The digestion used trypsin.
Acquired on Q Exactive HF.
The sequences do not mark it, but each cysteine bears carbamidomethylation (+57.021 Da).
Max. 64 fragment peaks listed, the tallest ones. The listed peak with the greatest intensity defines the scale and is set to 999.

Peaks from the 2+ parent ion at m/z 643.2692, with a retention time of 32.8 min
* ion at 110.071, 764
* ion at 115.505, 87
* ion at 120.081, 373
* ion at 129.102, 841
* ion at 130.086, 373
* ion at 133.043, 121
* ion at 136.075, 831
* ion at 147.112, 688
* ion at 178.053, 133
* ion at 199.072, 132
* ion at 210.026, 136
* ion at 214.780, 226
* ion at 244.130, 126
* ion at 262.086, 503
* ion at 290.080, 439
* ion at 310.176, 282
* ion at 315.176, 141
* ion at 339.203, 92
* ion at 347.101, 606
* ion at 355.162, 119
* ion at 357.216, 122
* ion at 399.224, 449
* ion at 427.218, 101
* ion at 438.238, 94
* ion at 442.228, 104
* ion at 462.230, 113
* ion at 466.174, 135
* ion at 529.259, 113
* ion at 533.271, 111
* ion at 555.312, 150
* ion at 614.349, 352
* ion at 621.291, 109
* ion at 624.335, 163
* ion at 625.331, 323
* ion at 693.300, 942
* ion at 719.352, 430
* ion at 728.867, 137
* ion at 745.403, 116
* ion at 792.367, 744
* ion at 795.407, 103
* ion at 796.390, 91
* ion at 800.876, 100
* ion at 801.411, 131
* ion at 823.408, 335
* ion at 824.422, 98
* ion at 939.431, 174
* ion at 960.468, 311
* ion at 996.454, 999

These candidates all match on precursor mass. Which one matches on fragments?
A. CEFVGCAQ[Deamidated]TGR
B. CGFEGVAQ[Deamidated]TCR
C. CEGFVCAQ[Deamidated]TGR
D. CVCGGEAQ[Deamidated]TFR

The answer is CEGFVCAQ[Deamidated]TGR, option C.

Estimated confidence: high
Peak annotations: 120.08 imm(F), 133.04 a_1, 262.09 a_2, 290.08 b_2, 315.18 y_3-H2O, 347.10 b_3, 462.23 y_4, 533.27 y_5, 693.30 y_6, 792.37 y_7, 939.43 y_8, 996.45 y_9